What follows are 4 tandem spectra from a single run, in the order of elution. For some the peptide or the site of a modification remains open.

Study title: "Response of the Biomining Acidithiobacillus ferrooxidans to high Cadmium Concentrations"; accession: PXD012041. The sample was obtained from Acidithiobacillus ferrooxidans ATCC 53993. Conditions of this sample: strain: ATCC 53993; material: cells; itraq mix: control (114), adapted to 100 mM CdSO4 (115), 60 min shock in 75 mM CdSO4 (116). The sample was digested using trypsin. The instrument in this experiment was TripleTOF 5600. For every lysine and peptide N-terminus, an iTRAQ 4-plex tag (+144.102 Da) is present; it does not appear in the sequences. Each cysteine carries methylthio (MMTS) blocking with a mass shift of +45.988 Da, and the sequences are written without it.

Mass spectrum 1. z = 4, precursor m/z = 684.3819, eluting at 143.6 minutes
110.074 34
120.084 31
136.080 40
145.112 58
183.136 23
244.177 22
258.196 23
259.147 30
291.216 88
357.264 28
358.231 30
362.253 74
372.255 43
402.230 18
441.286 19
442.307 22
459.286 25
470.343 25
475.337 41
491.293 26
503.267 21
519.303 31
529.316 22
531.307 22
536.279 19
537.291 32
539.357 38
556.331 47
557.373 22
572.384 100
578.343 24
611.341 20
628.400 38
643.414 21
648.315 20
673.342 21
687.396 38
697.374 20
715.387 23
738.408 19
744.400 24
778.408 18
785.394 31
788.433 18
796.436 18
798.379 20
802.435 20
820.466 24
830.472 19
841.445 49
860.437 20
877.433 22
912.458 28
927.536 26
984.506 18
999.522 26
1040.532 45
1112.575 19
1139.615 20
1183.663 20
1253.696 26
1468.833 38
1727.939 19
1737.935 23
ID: unidentified

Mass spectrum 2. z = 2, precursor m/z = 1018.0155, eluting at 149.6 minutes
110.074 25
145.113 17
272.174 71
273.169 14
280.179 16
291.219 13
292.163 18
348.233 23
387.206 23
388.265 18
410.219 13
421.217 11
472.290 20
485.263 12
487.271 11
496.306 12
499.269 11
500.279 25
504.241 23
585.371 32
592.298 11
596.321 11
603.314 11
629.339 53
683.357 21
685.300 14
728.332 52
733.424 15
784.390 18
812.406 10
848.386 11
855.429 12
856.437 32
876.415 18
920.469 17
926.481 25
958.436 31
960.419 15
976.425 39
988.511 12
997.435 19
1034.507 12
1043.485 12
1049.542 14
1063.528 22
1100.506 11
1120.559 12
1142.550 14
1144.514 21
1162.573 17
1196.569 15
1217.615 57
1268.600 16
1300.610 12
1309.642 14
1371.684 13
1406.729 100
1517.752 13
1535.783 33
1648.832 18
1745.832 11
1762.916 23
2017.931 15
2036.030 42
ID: QNLEPLFEQYINNLR (0.50)
Matched peaks:
273.169,b1
387.206,b2
499.269,y4-17
629.339,b4
1049.542,y8
1406.729,b10
1535.783,y12
1762.916,y14

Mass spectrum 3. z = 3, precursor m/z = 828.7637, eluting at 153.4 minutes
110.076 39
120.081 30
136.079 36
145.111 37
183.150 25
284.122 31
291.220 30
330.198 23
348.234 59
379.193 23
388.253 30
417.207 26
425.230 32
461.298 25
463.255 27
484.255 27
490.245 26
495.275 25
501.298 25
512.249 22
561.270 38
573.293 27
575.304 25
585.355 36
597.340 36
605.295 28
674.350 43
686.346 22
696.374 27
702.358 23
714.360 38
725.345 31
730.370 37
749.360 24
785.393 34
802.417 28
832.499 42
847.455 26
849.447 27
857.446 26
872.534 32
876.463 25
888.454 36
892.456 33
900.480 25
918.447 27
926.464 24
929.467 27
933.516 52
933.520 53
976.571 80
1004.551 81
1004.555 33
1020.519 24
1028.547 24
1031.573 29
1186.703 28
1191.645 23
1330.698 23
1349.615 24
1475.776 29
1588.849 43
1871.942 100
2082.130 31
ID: unknown

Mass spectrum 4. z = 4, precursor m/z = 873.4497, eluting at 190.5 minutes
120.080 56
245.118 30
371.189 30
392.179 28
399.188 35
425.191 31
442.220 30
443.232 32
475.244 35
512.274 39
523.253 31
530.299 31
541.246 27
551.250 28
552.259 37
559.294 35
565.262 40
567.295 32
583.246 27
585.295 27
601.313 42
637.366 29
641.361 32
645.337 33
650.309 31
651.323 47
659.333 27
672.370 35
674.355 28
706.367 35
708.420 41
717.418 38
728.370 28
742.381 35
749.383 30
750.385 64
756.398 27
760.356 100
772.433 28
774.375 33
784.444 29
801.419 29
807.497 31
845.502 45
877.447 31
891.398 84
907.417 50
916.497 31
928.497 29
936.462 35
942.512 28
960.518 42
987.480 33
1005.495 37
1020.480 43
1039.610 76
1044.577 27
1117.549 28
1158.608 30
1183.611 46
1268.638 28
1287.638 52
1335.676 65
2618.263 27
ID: GINESDMILLPDPDSAVLDPFM(ox)DETTLLLR (0.35); GINESDM(ox)ILLPDPDSAVLDPFMDETTLLLR (0.20)
Matched peaks (top candidate):
120.080,F immonium
645.337,b5
760.356,b6
845.502,y7
891.398,b7
942.512,y8-18
960.518,y8
1117.549,b9